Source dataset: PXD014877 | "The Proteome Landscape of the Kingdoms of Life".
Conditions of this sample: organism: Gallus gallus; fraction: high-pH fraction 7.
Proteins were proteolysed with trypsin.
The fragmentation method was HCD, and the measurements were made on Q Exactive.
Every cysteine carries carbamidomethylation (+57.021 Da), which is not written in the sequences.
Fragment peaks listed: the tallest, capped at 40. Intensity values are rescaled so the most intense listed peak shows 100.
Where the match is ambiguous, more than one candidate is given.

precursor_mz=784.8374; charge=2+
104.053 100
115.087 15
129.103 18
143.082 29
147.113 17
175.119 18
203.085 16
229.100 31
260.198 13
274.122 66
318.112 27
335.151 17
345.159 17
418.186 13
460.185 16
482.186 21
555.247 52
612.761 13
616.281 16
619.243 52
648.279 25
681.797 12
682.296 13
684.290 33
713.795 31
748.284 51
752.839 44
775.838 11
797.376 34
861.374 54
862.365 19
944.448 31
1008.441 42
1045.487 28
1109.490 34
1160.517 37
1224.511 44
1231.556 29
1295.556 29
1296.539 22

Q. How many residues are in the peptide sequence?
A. 13 amino acid residues.

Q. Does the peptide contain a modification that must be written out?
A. Affirmative: oxidation on M11.

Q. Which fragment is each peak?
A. [(104.053, "imm M"), (115.087, "a2"), (143.082, "b2"), (175.119, "y1"), (203.085, "int(AM)"), (274.122, "b3"), (318.112, "int(MAD)"), (335.151, "y2"), (345.159, "b4"), (418.186, "y3-CH4SO"), (460.185, "b5"), (482.186, "y3"), (555.247, "y8 2+"), (612.761, "y9 2+"), (616.281, "y10-CH4SO 2+"), (619.243, "y4"), (648.279, "y10 2+"), (681.797, "y11-CH4SO 2+"), (682.296, "y11-CH4SO 2+ iso1"), (684.290, "y5-CH4SO"), (713.795, "y11 2+"), (748.284, "y5"), (752.839, "prec-CH4SO 2+"), (775.838, "prec-H2O 2+"), (797.376, "y6-CH4SO"), (861.374, "y6"), (944.448, "y7-CH4SO"), (1008.441, "y7"), (1045.487, "y8-CH4SO"), (1109.490, "y8"), (1160.517, "y9-CH4SO"), (1224.511, "y9"), (1231.556, "y10-CH4SO"), (1295.556, "y10")]

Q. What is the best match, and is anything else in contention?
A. AAMADTFLEHM(+15.99)CR, secure